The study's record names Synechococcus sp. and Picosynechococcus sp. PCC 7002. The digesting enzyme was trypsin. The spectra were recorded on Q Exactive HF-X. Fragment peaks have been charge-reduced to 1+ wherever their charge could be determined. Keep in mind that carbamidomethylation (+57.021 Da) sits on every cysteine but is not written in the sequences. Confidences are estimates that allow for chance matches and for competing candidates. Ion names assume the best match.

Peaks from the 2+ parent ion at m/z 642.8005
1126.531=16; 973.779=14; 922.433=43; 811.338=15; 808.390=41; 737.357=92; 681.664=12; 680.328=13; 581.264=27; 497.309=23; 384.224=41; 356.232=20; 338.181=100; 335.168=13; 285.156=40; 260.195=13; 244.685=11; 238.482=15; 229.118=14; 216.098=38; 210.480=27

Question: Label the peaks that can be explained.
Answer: 216.098 = b3; 285.156 = int GVQ; 338.181 = y2; 581.264 = y4; 680.328 = y5; 737.357 = y6; 808.390 = y7; 922.433 = y8; 1126.531 = y10

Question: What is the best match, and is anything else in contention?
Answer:
1. SAGFNAGVQDYR - confident, 99%

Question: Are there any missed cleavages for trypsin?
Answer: None present.

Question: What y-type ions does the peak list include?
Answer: y2, y4, y5, y6, y7, y8 and y10.

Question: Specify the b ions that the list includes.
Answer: b3.

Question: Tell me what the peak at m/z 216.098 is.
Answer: m/z 216.098 corresponds to b3, i.e. the first 3 residues (SAG), charge 1+.